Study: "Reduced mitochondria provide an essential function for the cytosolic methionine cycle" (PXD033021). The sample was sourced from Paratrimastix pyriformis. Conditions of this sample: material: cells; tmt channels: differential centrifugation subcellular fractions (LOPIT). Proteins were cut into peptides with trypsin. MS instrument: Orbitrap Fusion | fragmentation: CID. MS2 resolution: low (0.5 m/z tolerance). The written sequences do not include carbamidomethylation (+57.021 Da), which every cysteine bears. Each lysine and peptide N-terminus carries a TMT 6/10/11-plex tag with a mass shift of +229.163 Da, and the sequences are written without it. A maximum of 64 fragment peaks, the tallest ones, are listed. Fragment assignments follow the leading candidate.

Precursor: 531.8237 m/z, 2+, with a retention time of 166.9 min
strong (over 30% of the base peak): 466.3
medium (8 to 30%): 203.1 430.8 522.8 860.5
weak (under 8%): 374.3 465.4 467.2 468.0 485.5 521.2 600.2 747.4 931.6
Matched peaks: 203.1 (y2), 600.2 (b4), 747.4 (b5), 860.5 (b6), 931.6 (b7), 522.8 (parent-H2O^2+)
Best candidate: LAADFLAL
Confidence: 99%
Monoisotopic mass: 1061.6324 Da | Mass error: +0.4 ppm | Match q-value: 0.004 | Protein: Eukaryotic translation initiation factor 3 subunit E (PAPYR_4895, A0ABQ8UM88) | Residues: 142-149 | Precursor neutral mass: 1061.633 Da | Termini: one end was not made by the enzyme | Residues the ladder does not order: L1-D4